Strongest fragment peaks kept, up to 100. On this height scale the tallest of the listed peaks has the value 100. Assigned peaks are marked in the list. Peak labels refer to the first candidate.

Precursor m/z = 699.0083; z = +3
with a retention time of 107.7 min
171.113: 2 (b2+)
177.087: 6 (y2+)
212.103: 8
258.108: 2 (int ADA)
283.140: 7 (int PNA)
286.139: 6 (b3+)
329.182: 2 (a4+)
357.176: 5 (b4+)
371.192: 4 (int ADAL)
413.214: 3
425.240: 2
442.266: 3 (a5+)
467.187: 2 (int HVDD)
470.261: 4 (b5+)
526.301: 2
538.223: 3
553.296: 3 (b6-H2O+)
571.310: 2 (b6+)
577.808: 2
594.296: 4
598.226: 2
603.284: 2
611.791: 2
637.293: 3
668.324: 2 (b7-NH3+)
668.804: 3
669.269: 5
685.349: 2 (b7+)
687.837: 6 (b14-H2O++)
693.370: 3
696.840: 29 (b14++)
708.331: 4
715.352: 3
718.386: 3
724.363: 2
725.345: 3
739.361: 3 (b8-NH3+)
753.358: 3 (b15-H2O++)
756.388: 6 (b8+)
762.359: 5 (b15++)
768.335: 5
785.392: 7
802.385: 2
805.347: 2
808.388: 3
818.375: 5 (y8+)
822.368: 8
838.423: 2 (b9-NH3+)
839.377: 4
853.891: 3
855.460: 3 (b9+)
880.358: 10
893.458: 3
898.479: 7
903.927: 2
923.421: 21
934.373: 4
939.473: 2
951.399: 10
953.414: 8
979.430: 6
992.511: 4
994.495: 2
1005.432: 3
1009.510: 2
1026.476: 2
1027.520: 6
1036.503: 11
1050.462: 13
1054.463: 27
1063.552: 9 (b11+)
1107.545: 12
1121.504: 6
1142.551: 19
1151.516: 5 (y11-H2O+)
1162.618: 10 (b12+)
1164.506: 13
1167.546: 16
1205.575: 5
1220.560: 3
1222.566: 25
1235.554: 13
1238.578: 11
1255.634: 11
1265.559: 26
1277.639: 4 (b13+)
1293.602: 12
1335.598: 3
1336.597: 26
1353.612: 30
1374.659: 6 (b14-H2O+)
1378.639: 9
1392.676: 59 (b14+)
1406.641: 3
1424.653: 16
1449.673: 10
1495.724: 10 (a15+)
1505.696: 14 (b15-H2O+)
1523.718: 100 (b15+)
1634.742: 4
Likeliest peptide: VADALTNAVAHVDDMPNALSA (prob. 99%)
Molecular formula: C88H143N25O32S | Error: -1.0 ppm | Bonds covered: 14 of 20 | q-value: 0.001 | Protein match: Hemoglobin subunit alpha (HBA1, P69905) | Position in protein: 63-83 | Neutral mass: 2094.003 Da | Termini: one end was not made by the enzyme | Order not shown by the fragments: V1-A2, A10-H11, P16-L19, S20-A21

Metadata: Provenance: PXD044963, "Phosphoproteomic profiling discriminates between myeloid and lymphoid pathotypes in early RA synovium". Biological source: Homo sapiens. Conditions of this sample: material: synovial tissue biopsy; clinical group: rheumatoid arthritis, lymphoid pathotype; treatment: none (treatment-naive); extract: total proteome. Digestion: trypsin. The instrument was Q Exactive.